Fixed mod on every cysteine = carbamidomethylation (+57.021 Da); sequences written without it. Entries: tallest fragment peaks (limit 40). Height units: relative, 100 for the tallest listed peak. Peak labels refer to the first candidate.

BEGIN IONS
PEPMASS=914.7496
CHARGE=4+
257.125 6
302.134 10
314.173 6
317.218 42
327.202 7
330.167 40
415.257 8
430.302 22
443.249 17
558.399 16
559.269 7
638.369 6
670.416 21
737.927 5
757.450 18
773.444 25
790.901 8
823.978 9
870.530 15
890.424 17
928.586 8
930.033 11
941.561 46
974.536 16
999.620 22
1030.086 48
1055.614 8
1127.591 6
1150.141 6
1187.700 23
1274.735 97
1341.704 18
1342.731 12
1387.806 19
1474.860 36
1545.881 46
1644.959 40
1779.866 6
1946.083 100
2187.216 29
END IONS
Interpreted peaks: {"y3 +LGK": 317.218, "y4 +I": 430.302, "y5 +K": 558.399, "y8 +EQI": 928.586, "y9 +A": 999.620, "y11 +ST": 1187.700, "y12 +S": 1274.735, "y13 +I": 1387.806, "y14 +S": 1474.860, "y14^2": 737.927, "y15 +A": 1545.881, "y15^2": 773.444, "y16 +V": 1644.959, "y18^2 +DV": 930.033, "y19 +S": 1946.083, "y20^2 +L": 1030.086, "y21 +Q": 2187.216, "b3 +ITD": 330.167, "b4 +L": 443.249, "b6 +KV": 670.416, "b7 +S": 757.450, "b8 +L": 870.530, "b9 +A": 941.561, "b10 +N": 1055.614, "b13 +NGD": 1341.704, "b6-17^2": 327.202, "b15-17^2": 790.901, "a4": 415.257, "int QQ": 257.125, "int SDV": 302.134, "int DVV": 314.173}
Call: ITDLKVSLANNGDQQLSDVVASISSTAEQIKILGK [99%]
Mods: none
Elemental formula: C157H271N43O56
Monoisotopic mass: 3654.9680 Da
Precursor error: +0.4 ppm
Intensity explained: 91%
Bond coverage: 23 of 34
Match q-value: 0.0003
Taxon: Nitrososphaera viennensis
Neutral mass: 3654.969 Da

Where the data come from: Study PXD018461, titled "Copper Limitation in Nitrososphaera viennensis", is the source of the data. Sample: Nitrososphaera viennensis EN76. Sample details: strain: EN76; material: cells; treatment: copper limitation (TETA chelator); time: 13 days; extract: TRIzol protein extract. The proteins were cleaved with trypsin. The mass spectrometer used for acquisition was Q Exactive Plus. Fragment peaks have been charge-reduced to 1+ wherever their charge could be determined.